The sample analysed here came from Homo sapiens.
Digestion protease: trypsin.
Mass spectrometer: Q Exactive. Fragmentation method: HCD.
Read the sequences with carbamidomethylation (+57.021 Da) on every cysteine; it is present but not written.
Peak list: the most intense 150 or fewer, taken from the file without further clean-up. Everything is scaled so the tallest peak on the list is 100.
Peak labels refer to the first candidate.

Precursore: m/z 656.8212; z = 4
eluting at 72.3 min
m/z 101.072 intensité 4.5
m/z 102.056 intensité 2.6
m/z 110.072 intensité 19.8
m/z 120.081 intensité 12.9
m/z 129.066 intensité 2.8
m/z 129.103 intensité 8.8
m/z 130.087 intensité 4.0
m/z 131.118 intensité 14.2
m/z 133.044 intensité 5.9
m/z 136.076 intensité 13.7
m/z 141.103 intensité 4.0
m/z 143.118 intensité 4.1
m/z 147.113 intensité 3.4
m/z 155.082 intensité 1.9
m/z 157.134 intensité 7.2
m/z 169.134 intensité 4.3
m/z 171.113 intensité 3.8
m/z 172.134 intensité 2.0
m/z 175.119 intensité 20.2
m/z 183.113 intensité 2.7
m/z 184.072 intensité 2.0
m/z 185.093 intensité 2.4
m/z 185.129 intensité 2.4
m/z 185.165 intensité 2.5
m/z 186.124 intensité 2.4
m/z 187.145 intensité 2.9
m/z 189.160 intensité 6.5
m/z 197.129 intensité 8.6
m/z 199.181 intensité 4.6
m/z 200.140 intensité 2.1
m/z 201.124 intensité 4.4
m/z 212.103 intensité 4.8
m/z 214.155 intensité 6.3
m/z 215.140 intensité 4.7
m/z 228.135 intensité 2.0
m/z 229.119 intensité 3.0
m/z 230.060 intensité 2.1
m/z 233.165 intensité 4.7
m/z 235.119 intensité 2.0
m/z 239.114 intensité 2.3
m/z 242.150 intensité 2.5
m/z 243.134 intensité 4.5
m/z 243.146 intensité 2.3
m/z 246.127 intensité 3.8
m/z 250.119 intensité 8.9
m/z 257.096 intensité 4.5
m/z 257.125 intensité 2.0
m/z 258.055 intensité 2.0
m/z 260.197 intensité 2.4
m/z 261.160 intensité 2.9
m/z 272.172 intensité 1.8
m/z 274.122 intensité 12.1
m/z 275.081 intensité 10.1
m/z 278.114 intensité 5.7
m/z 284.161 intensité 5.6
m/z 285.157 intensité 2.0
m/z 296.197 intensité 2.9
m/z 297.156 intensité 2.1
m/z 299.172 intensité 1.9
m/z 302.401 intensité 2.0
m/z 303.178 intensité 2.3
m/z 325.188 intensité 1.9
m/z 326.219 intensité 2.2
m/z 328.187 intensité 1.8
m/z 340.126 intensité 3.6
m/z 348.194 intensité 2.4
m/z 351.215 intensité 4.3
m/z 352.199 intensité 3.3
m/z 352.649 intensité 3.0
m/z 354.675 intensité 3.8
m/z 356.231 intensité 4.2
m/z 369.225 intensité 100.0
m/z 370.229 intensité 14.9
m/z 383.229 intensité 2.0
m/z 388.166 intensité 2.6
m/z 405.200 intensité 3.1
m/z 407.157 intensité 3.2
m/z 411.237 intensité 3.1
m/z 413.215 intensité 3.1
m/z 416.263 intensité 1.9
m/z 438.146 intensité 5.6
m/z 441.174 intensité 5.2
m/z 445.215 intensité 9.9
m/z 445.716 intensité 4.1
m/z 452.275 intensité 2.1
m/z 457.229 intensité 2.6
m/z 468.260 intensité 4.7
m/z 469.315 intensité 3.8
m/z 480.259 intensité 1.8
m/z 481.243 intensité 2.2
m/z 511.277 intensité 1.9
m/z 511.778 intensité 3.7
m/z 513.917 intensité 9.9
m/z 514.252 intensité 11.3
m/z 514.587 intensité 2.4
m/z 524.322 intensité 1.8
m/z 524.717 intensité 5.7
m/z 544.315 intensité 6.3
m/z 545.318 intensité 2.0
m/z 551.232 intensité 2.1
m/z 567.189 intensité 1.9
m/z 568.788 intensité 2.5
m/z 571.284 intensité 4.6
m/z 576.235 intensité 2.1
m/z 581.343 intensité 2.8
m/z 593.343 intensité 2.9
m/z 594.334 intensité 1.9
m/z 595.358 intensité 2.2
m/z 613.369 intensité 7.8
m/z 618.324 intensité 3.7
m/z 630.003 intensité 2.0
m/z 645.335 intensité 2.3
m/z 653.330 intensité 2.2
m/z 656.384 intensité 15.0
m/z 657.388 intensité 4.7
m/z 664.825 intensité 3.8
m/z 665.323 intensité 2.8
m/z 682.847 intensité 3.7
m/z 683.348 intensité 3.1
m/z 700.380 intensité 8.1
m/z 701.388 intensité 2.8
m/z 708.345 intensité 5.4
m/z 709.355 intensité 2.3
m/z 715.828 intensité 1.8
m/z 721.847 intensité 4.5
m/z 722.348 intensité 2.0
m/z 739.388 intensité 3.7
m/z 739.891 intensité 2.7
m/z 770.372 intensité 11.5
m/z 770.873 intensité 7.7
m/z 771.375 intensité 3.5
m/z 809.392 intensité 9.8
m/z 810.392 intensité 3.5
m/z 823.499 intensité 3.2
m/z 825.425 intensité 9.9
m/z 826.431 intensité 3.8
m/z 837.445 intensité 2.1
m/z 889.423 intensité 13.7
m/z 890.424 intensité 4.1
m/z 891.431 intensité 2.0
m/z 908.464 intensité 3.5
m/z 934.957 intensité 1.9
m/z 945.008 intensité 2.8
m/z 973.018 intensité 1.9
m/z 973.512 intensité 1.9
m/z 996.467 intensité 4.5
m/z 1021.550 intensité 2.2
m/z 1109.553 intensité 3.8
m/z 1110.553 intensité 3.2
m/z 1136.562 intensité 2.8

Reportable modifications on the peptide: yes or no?
Yes, namely a diglycine remnant of ubiquitin on K9.

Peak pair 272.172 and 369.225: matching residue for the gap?
The gap equals 97.053 and corresponds to proline (P), which has a residue mass of 97.053.

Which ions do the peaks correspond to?
175.119 = y1 +R, 272.172 = y2 +P, 369.225 = y3 +P, 571.284 = y5 +SD, 708.345 = y6 +H, 354.675 = y6^2+, 809.392 = y7 +T, 405.200 = y7^2+, 908.464 = y8 +V, 1021.550 = y9 +L, 511.277 = y9^2+, 1136.562 = y10 +D, 568.788 = y10^2+, 618.324 = y11^2+ +V, 682.847 = y12^2+ +E, 739.388 = y13^2+ +I, 630.003 = y16^3+ +PAK[GG], 973.018 = y17^2+ +G, 274.122 = b2 +IC, 388.166 = b3 +N, 551.232 = b4 +Y, 351.215 = y3-18, 352.199 = y3-17, 246.127 = a2, 328.187 = VDL internal, 340.126 = HSD internal, 407.157 = NYE internal, 411.237 = PAK[GG] internal, 438.146 = CNY internal, 441.174 = THSD internal, 457.229 = IEVD internal, 468.260 = GPAK[GG] internal, 524.322 = PAK[GG]I internal, 567.189 = CNYE internal, 102.056 = immonium E, 110.072 = immonium H, 133.044 = immonium C(cam), 136.076 = immonium Y, 370.229 = y3 iso1, 683.348 = y12^2+ iso1, 709.355 = y6 iso1, 739.891 = y13^2+ iso1, 810.392 = y7 iso1, 973.512 = y17^2+ iso1

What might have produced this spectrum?
ICNYEGPAK[GG]IEVDLVTHSDPPR
Confidence: 90%

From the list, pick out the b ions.
b2, b3 and b4.